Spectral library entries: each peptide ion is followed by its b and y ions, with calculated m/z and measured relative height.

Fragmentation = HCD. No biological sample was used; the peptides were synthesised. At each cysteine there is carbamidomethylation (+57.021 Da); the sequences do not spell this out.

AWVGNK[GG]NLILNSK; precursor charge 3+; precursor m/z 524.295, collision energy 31
147.113:21% [y1]
234.145:25% [y2]
258.124:100% [b2]
344.224:2% [y6^2]
348.188:39% [y3]
357.192:11% [b3]
414.214:8% [b4]
461.272:76% [y4]
499.264:2% [b8^2]
522.314:10% [y8^2]
528.257:5% [b5]
574.356:58% [y5]
579.336:15% [y9^2]
607.846:31% [y10^2]
657.380:63% [y11^2]
687.440:22% [y6]
750.420:3% [y12^2]
801.483:24% [y7]
884.437:4% [b7]
997.521:3% [b8]
1043.621:4% [y8]
1157.664:1% [y9]
1214.685:2% [y10]

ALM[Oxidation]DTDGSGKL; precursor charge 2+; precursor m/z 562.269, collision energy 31
132.102:6% [y1]
185.128:48% [b2]
260.197:11% [y2]
317.218:17% [y3]
332.164:16% [b3]
404.250:10% [y4]
447.191:5% [b4]
461.272:41% [y5]
470.208:24% [y9^2]
526.750:19% [y10^2]
548.238:4% [b5]
576.299:30% [y6]
677.346:49% [y7]
792.373:92% [y8]
939.409:100% [y9]
1052.493:2% [y10]

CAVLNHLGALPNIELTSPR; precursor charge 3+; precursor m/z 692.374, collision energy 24
175.119:3% [y1]
232.075:12% [b2]
272.172:4% [y2]
331.143:13% [b3]
348.168:2% [b6^2]
359.204:9% [y3]
404.710:5% [b7^2]
408.235:1% [y7^2]
433.221:3% [b8^2]
444.228:1% [b4]
460.251:22% [y4]
468.740:26% [b9^2]
513.783:100% [y9^2]
525.282:12% [b10^2]
558.270:1% [b5]
570.325:8% [y10^2]
573.336:26% [y5]
573.808:4% [b11^2]
630.830:16% [b12^2]
687.372:8% [b13^2]
695.329:4% [b6]
702.378:39% [y6]
751.893:5% [b14^2]
759.425:3% [y14^2]
808.413:4% [b7]
815.462:14% [y7]
816.447:8% [y15^2]
865.435:2% [b8]
872.989:11% [y16^2]
922.523:15% [y17^2]
929.505:5% [y8]
936.472:27% [b9]
1026.558:50% [y9]
1049.556:63% [b10]
1139.642:2% [y10]
1260.652:6% [b12]
1267.700:4% [y12]

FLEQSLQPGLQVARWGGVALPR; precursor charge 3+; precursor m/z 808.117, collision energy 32
175.119:2% [y1]
261.160:14% [b2]
272.172:3% [y2]
390.202:5% [b3]
518.261:2% [b4]
541.815:1% [y10^2]
591.349:2% [y11^2]
605.293:2% [b5]
655.378:3% [y12^2]
669.404:2% [y7]
718.377:1% [b6]
740.431:4% [y14^2]
788.957:100% [y15^2]
852.986:33% [y16^2]
855.484:3% [y8]
909.529:20% [y17^2]
953.044:35% [y18^2]
1017.074:17% [y19^2]
1081.595:19% [y20^2]
1138.137:1% [y21^2]

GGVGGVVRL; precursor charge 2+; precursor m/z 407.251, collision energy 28
115.050:1% [b2]
132.102:2% [y1]
214.119:10% [b3]
271.140:5% [b4]
288.203:3% [y2]
328.162:2% [b5]
341.703:1% [b8^2]
350.229:8% [y7^2]
387.271:12% [y3]
427.230:1% [b6]
486.340:5% [y4]
543.361:25% [y5]
600.383:100% [y6]
699.451:2% [y7]

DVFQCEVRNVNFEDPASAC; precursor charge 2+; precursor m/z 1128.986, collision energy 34
179.048:100% [y1]
215.103:16% [b2]
250.086:31% [y2]
337.118:28% [y3]
362.171:8% [b3]
408.155:5% [y4]
490.230:4% [b4]
505.208:84% [y5]
574.761:4% [b9^2]
620.234:10% [y6]
624.296:2% [b10^2]
650.260:3% [b5]
681.317:2% [b11^2]
754.851:2% [b12^2]
779.303:3% [b6]
878.371:2% [b7]
1034.472:6% [b8]
1148.515:7% [b9]
1247.584:8% [b10]
1361.627:2% [b11]

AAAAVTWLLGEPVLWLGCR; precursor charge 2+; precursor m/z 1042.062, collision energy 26
175.119:3% [y1]
285.156:13% [b4]
384.224:11% [b5]
392.171:17% [y3]
485.272:10% [b6]
505.255:17% [y4]
671.351:15% [b7]
691.334:18% [y5]
784.435:30% [b8]
804.419:10% [y6]
897.519:25% [b9]
954.541:11% [b10]
1000.540:83% [y8]
1083.583:15% [b11]
1129.582:26% [y9]
1186.604:100% [y10]
1299.688:41% [y11]
1412.772:21% [y12]
1598.851:9% [y13]
1699.899:5% [y14]

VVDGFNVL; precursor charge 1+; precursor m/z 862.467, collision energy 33
199.144:37% [b2]
231.170:9% [y2]
314.171:30% [b3]
371.193:44% [b4]
518.261:31% [b5]
632.304:100% [b6]
731.372:53% [b7]

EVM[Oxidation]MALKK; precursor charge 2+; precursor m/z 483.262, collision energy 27
147.113:57% [y1]
229.118:30% [b2]
275.208:40% [y2]
295.688:2% [y5^2]
369.206:64% [y6^2]
376.154:16% [b3]
388.292:26% [y3]
418.740:44% [y7^2]
459.329:54% [y4]
507.194:3% [b4]
578.231:11% [b5]
590.369:83% [y5]
691.315:7% [b6]
737.405:100% [y6]
819.410:8% [b7]

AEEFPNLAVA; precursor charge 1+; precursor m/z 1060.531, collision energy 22
330.130:2% [b3]
477.198:4% [b4]
574.251:2% [b5]
584.340:74% [y6]
688.294:5% [b6]
731.409:15% [y7]
801.378:51% [b7]
860.451:4% [y8]
872.415:72% [b8]
971.483:100% [b9]